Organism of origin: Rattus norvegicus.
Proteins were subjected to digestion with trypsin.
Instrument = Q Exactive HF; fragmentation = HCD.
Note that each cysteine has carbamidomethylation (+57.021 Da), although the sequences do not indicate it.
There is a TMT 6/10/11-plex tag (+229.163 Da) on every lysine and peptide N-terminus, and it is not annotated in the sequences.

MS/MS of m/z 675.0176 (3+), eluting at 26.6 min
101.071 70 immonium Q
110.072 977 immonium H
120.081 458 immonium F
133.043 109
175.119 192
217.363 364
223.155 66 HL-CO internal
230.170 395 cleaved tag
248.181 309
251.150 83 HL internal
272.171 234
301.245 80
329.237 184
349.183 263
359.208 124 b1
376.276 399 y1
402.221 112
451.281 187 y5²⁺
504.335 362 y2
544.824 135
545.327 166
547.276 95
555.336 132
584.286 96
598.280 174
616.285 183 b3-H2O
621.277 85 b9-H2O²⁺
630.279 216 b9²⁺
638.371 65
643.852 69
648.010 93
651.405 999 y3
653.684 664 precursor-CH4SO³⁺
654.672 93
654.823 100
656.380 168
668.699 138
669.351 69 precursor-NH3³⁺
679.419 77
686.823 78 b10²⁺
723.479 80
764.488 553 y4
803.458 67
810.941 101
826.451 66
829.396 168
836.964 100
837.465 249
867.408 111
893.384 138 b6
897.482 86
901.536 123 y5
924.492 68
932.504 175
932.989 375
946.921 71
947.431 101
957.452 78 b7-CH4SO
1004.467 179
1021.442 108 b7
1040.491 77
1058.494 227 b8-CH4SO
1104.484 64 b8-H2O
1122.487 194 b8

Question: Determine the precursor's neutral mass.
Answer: 2022.031 Da [(m/z − 1.00728) × 3].

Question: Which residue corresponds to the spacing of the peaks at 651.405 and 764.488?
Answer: gap=113.083; residue=leucine or isoleucine (L/I); residue mass=113.084

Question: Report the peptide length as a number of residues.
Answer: It has 13 residues.

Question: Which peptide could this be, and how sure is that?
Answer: EQM(+15.99)GSDQTHLFQK, probability 99%

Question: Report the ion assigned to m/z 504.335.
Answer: Peak at m/z 504.335, assigned y2: the last 2 residues (QK), charge 1+.

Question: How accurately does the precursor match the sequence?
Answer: The calculated m/z equals 675.0155; accordingly, the error equals +3.1 ppm.